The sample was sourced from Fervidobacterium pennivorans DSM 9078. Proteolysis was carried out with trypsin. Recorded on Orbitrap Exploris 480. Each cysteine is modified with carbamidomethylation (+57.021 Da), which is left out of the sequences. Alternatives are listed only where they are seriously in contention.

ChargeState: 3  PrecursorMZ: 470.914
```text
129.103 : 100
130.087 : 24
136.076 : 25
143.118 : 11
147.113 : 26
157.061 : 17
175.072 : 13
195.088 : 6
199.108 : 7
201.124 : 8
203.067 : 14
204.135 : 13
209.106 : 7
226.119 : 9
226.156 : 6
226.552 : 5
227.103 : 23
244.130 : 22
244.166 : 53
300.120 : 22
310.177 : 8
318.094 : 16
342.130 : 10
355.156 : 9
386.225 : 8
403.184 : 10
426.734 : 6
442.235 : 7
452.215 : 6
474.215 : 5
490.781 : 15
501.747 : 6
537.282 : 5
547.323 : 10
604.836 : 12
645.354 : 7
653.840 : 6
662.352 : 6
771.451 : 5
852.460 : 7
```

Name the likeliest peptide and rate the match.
{"SDDIKGRTEVYK": "near certain"}

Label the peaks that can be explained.
147.113 is y1 +K; 310.177 is y2 +Y; 852.460 is y7; 426.734 is y7++; 490.781 is y8++ +K; 547.323 is y9++ +I; 604.836 is y10++ +D; 662.352 is y11++ +D; 203.067 is b2 +SD; 318.094 is b3 +D; 501.747 is b9++; 129.103 is y1-H2O; 130.087 is y1-NH3; 653.840 is y11-NH3++; 175.072 is a2; 136.076 is Y immonium